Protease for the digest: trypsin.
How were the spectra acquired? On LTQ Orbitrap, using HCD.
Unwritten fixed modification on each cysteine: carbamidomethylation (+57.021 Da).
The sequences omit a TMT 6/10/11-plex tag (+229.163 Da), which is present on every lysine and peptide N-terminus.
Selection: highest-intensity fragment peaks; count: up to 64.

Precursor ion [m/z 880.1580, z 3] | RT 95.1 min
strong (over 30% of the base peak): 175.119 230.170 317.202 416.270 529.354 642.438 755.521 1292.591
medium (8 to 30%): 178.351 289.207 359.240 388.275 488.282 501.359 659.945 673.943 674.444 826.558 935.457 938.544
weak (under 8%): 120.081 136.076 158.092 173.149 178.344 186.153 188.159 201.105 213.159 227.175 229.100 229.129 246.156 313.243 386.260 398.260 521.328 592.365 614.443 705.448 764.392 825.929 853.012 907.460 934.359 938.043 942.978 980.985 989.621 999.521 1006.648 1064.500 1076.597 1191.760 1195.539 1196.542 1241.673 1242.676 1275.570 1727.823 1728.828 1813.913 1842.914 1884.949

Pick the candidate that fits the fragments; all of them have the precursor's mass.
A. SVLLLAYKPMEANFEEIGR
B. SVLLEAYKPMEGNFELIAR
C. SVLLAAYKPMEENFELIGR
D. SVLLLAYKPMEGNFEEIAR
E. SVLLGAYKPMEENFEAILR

Result: D, SVLLLAYKPMEGNFEEIAR. Match counts for b and y ions: 13 for A, 7 for B, 5 for C, 18 for D and 5 for E.

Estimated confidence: confident
Peaks accounted for: Imm-F at 120.081 | Imm-Y at 136.076 | y1-NH3 at 158.092 | y1 at 175.119 | internal PM-CO at 201.105 | internal VL at 213.159 | internal LL at 227.175 | internal PM at 229.100 | y2-NH3 at 229.129 | tag ion at 230.170 | y2 at 246.156 | a1 at 289.207 | b1 at 317.202 | y3 at 359.240 | a2 at 388.275 | b2-H2O at 398.260 | b2 at 416.270 | y4 at 488.282 | a3 at 501.359 | internal YK at 521.328 | b3 at 529.354 | internal AYK at 592.365 | a4 at 614.443 | b4 at 642.438 | b8²⁺ at 673.943 | b8²⁺+i at 674.444 | internal LAYK at 705.448 | b5 at 755.521 | y6 at 764.392 | b6 at 826.558 | y8 at 935.457 | b13²⁺ at 938.043 | b7 at 989.621 | y9 at 1064.500 | y10 at 1195.539 | y10+i at 1196.542 | y11-NH3 at 1275.570 | y11 at 1292.591